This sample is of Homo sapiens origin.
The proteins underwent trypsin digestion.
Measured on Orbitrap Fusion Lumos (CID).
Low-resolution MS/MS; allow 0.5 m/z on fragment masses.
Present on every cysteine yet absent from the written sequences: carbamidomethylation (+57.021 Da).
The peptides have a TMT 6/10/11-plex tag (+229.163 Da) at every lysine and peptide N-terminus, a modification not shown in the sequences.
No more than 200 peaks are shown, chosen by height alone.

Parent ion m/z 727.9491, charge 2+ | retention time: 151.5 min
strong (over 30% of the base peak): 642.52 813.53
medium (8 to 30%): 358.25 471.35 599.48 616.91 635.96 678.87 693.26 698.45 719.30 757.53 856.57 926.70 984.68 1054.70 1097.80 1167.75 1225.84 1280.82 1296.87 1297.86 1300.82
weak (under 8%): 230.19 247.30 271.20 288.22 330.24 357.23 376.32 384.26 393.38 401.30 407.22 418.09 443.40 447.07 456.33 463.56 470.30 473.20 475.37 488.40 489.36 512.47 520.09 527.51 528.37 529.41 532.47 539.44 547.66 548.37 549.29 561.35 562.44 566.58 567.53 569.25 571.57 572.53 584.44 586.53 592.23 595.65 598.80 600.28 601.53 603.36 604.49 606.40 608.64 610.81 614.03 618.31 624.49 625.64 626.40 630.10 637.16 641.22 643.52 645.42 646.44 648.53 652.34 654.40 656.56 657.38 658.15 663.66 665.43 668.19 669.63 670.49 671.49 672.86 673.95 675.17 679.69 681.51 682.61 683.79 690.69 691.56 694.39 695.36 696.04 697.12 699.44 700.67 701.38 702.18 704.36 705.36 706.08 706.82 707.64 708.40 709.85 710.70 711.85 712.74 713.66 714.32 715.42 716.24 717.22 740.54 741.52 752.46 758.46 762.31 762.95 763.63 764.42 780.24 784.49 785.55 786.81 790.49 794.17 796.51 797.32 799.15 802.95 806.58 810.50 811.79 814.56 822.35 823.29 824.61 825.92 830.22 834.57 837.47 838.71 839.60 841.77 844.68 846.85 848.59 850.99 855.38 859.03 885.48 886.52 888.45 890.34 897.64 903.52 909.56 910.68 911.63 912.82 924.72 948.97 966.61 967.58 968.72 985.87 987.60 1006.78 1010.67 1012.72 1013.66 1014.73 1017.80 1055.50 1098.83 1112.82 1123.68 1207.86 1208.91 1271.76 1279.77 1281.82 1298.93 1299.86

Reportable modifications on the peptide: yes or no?
No modification to report.

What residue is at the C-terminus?
R, arginine.

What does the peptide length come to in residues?
10 residues.

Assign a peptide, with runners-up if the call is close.
QLQVDLQILR
Match probability: 99%
Also possible: none

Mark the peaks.
a1 at 330.24, b1 at 358.25, y3-NH3 at 384.26, a2 at 443.40, b2 at 471.35, y4 at 529.41, a3 at 571.57, b3 at 599.48, b3 isotope at 600.28, y5 at 642.52, y5 isotope at 643.52, b4 at 698.45, b4 isotope at 699.44, p-H2O(2+) at 719.30, y6 at 757.53, y6 isotope at 758.46, b5-NH3 at 796.51, b5-NH3 isotope at 797.32, b5 at 813.53, b5 isotope at 814.56, y7 at 856.57, b6 at 926.70, y8-H2O at 966.61, y8-H2O isotope at 967.58, y8 at 984.68, y8 isotope at 985.87, b7 at 1054.70, y9 at 1097.80, y9 isotope at 1098.83, b8 at 1167.75, b9 at 1280.82, b9 isotope at 1281.82

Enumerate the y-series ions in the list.
y4, y5, y6, y7, y8 and y9.